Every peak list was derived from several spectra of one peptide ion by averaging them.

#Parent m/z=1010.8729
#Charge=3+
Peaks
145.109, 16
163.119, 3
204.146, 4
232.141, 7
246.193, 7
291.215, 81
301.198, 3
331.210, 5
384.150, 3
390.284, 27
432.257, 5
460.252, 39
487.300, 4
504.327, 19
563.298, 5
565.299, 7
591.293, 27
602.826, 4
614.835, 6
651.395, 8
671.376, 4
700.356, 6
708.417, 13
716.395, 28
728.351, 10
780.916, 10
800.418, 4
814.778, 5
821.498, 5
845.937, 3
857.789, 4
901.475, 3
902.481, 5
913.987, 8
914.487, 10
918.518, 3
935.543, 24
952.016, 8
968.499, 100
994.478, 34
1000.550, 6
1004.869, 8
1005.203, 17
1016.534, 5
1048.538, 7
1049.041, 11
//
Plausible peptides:
* (itraq4)-SVEMHK(itraq4)EVLEEARPGDNIGFNVK(itraq4) 99%
Molecular formula: C124[13C]9H216N35[15N]3O40S
Intensity explained: 72%
Backbone bonds with an ion: 19 of 22
Residues the ladder does not order: A12-R13, P14-D16
Ion assignments: 145.109: intact tag; 204.146: a1; 232.141: b1; 291.215: y1; 331.210: b2; 384.150: PGDN internal; 390.284: y2; 432.257: a3; 460.252: b3; 487.300: y3-NH3; 504.327: y3; 563.298: a4; 565.299: b7²⁺; 591.293: b4; 602.826: y10²⁺; 614.835: b8²⁺; 651.395: y4; 671.376: b9²⁺; 700.356: a5; 708.417: y5; 716.395: y12²⁺; 728.351: b5; 780.916: y13²⁺; 800.418: b11²⁺; 821.498: y6; 857.789: y20³⁺; 913.987: b13²⁺; 914.487: b13²⁺ iso1; 918.518: y7-NH3; 935.543: y7; 1000.550: b6; 1004.869: parent-H2O³⁺; 1005.203: parent-NH3³⁺; 1048.538: b16²⁺; 1049.041: b16²⁺ iso1

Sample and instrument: Source organism: Plasmodium falciparum. Fragmentation | HCD.